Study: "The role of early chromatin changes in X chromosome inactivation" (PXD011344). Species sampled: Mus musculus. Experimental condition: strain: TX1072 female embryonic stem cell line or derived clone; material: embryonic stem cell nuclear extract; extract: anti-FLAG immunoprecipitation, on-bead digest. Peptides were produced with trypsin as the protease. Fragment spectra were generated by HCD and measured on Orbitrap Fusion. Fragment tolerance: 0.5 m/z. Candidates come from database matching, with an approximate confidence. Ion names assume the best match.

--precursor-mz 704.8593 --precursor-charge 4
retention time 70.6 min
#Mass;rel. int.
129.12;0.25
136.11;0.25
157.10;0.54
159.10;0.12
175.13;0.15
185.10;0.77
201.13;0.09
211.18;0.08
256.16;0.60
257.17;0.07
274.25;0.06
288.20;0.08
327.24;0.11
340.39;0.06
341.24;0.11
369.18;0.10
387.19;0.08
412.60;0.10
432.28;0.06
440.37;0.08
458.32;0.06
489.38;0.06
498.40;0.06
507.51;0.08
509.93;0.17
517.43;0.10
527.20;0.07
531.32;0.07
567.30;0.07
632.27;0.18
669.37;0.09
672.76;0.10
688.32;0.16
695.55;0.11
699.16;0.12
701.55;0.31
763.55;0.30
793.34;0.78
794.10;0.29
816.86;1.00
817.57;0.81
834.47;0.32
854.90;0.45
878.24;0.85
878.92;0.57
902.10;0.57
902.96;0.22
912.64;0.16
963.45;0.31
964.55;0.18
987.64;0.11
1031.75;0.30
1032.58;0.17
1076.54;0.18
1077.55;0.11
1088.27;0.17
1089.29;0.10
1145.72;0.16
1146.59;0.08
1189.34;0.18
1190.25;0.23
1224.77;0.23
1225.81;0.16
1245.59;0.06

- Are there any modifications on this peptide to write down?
  Nope.

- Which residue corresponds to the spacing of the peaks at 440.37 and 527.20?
  The gap equals 86.83 and corresponds to serine (S), which has a residue mass of 87.03.

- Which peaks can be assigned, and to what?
  y(1): 175.13
y(3): 432.28
y(5): 632.27
y(6): 763.55
y(7): 834.47
y(8): 963.45
y(9): 1076.54
y(17)^2: 1031.75
y(17)^3: 688.32
y(18)^2: 1088.27
y(19)^2: 1145.72
y(20)^2: 1189.34
y(20)^3: 793.34
y(21)^2: 1224.77
y(21)^3: 816.86
y(22)^3: 854.90
y(23)^3: 878.24
y(24)^3: 902.10
b(2): 185.10
b(3): 256.16
b(4): 369.18
b(5): 440.37
b(6): 527.20
b(13)-18^2: 669.37
a(4): 341.24
a(2) or y(1)-18: 157.10
y(8) iso1: 964.55
y(9) iso1: 1077.55

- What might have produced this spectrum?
  LAALASDISEDRLQEKIEAMAEQER, very high